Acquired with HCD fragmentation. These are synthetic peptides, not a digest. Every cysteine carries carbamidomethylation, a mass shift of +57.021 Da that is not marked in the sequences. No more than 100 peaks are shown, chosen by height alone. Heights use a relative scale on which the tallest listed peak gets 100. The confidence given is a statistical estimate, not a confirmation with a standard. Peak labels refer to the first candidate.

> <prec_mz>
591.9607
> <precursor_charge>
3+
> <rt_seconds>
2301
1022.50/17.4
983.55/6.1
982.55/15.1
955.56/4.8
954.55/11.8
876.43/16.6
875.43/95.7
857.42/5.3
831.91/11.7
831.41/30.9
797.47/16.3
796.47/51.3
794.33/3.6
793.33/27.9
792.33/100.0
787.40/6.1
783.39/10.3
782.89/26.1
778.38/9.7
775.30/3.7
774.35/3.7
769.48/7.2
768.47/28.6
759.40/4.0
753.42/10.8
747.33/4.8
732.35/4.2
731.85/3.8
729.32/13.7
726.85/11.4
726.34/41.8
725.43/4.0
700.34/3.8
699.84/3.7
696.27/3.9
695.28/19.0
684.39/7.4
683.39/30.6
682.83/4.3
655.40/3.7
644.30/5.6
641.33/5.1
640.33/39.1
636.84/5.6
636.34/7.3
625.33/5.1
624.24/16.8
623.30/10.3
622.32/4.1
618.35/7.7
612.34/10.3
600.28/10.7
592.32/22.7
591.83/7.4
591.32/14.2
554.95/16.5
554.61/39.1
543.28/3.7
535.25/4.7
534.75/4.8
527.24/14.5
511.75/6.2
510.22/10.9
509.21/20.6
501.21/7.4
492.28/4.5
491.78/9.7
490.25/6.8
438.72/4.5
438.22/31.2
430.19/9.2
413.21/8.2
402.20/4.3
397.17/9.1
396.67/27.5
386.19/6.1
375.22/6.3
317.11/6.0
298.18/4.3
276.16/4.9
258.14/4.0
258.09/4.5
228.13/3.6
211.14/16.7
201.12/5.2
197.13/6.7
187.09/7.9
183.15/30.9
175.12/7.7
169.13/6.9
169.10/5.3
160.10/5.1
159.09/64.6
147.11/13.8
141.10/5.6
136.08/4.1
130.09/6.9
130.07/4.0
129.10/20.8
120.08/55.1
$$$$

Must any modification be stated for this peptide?
None.

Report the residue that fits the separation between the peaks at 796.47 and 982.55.
Here the gap is 186.08, a match for tryptophan (W) with its residue mass of 186.08.

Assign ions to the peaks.
175.12 = y1 +R | 509.21 = y4 +SSC | 624.24 = y5 +D | 695.28 = y6 +A | 792.33 = y7 +P | 396.67 = y7++ | 683.39 = b6 | 796.47 = b7 +L | 982.55 = b8 +W | 491.78 = b8++ | 775.30 = y7-NH3 | 768.47 = a7 | 954.55 = a8 | 159.09 = immonium W | 160.10 = immonium W isotope | 397.17 = y7++ isotope | 492.28 = b8++ isotope | 510.22 = y4 isotope | 684.39 = b6 isotope | 696.27 = y6 isotope | 793.33 = y7 isotope | 797.47 = b7 isotope | 955.56 = a8 isotope | 983.55 = b8 isotope

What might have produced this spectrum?
- LRDLGQLWPADSSCR (99%)
Apparently also in the isolation window: IPLSDNLFPCKDVEK (3+), giving 147.11 = y1 | 211.14 = b2 | 276.16 = y2 | 375.22 = y3 | 490.25 = y4 | 618.35 = y5 | 640.33 = b6 | 753.42 = b7 | 778.38 = y6 | 875.43 = y7 | 1022.50 = y8